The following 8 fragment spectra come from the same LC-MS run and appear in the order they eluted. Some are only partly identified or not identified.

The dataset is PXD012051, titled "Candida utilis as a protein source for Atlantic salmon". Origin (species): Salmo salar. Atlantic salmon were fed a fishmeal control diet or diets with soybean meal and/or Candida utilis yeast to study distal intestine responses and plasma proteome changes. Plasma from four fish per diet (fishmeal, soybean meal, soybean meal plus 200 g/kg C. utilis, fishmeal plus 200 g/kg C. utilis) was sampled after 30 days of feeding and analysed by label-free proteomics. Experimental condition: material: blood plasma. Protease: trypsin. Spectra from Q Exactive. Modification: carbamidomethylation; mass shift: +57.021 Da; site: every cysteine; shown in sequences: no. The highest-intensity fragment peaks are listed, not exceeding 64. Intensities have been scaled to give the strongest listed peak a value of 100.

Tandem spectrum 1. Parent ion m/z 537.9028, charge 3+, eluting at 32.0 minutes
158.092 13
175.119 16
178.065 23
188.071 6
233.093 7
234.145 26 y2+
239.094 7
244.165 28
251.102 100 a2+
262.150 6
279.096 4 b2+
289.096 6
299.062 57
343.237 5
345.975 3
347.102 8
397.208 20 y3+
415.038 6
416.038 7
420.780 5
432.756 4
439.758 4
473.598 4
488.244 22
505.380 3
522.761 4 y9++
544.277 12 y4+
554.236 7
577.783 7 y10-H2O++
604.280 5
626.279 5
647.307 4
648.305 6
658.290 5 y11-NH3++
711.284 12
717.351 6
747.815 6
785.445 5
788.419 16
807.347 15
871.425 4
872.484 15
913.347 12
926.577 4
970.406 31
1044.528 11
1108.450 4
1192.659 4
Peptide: DYCQGNSNKFYSK selected as M+1 [probable, 85%]; or another sequence or form [outside chance, 15%]
Modifications: only the fixed ones | Chemical formula: C69H99N19O24S | Measured neutral mass: 1610.687 Da (M+1 peak) | Residues whose order the peaks leave open: D1-Y2, C3-Q4, G5-K9, S12-K13

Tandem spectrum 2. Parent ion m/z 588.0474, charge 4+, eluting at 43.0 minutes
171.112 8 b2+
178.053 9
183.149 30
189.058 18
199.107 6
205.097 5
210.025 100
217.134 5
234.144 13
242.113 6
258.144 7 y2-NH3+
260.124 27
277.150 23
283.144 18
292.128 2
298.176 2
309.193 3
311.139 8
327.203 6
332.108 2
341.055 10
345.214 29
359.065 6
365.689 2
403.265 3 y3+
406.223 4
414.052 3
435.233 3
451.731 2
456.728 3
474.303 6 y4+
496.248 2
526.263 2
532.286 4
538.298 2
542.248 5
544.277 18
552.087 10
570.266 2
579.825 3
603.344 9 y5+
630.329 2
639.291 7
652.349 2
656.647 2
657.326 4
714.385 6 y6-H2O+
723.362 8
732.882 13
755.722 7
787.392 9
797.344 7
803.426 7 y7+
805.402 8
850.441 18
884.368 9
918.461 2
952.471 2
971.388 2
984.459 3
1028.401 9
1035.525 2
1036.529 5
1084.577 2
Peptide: VAPLSEDFKGQM[Oxidation]GPAAEEAKQK selected as M+2 [uncertain, 55%]; or another sequence or form [uncertain, 45%]
Measured neutral mass: 2348.160 Da (M+2 peak)

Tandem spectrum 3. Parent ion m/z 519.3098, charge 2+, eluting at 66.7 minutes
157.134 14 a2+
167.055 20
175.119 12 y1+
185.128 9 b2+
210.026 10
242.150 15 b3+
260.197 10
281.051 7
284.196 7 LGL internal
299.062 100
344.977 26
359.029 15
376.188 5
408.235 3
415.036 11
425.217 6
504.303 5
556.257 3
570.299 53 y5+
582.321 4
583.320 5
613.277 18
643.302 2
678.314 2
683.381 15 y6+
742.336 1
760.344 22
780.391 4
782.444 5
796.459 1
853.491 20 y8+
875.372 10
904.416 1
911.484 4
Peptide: ALGLLPNPSR [secure, 99%]
Modifications: none | Chemical formula: C46H80N14O13 | Precursor mass error: +2.0 ppm | Measured neutral mass: 1036.605 Da | Residues whose order the peaks leave open: A1-L2, P6-S9

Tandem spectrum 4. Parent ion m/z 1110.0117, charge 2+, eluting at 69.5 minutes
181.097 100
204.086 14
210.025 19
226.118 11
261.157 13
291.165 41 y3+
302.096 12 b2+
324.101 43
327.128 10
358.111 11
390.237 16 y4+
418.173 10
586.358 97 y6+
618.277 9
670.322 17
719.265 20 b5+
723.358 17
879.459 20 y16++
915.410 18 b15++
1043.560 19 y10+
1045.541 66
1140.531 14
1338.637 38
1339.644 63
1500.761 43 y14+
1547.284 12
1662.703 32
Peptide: [Carbamyl]-EECKEPCTVSCPIPVVSGK [outside chance, 35%]; or another sequence or form [favoured, 65%]
Measured neutral mass: 2218.009 Da

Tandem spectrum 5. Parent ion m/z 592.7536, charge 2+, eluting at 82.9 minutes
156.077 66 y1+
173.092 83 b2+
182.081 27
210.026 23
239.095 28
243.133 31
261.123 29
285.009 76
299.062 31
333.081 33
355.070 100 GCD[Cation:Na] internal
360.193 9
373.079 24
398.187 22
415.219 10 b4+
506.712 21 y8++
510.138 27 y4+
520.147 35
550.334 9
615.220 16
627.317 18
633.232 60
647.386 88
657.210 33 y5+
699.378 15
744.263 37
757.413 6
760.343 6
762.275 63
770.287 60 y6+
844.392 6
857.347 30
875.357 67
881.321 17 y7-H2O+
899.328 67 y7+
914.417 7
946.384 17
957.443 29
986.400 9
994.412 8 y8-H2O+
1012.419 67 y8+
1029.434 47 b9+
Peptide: TALELFGCDH, carrying a sodium ion in place of a proton (+21.982 Da) at an undetermined site [probable, 90%]
Measured neutral mass: 1183.493 Da

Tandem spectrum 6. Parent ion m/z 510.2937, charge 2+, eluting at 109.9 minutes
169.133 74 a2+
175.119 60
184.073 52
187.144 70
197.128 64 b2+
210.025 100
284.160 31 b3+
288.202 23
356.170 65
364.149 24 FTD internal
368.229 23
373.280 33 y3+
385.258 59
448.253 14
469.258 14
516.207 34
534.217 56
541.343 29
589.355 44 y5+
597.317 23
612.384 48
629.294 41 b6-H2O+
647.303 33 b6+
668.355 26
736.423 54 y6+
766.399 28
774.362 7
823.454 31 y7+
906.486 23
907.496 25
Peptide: [Delta:H(2)C(2)]-LGSFTDLLK [favoured, 80%]; or another sequence or form [outside chance, 20%]
Measured neutral mass: 1018.573 Da

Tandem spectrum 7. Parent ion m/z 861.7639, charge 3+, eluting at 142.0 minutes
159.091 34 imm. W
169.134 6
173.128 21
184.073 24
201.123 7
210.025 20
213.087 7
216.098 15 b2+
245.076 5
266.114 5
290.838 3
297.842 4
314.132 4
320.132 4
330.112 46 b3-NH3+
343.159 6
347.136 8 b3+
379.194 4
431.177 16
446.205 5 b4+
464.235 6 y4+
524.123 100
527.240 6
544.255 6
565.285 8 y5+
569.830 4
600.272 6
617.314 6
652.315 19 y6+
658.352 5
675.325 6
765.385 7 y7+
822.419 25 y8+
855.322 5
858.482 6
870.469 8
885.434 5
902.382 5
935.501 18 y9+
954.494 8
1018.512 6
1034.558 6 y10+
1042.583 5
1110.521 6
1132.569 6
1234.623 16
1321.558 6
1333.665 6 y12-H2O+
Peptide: TNMVLQDSITQWMVLGISTSETK selected as M+1 [favoured, 70%]; or TNMVLQDSITQ[Deamidated]WMVLGISTSETK [outside chance, 10%]; or TNMVLQ[Deamidated]DSITQWMVLGISTSETK [outside chance, 10%]
The 1 Da shift has two readings: isotope or deamidation.
Measured neutral mass: 2582.270 Da (M+1 peak)

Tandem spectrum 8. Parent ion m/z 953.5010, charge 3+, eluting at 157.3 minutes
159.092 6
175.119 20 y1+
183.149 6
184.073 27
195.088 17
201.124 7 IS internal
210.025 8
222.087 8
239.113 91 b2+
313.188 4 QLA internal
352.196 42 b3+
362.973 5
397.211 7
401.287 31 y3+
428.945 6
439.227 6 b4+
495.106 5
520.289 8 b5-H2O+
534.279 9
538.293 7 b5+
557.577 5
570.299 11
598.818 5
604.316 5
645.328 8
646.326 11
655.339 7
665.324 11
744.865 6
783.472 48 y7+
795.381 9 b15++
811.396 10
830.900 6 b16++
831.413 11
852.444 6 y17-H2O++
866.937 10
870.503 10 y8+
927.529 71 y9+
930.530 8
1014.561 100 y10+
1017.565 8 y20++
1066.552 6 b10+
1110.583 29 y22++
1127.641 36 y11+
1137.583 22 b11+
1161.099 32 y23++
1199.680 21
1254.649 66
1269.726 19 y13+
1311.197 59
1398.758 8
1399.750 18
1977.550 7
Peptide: THISVTGEQLASTIEAAISGSPLGDLLR plus a sodium ion in place of a proton (+21.982 Da), site not determined [probable, 90%]
Measured neutral mass: 2857.481 Da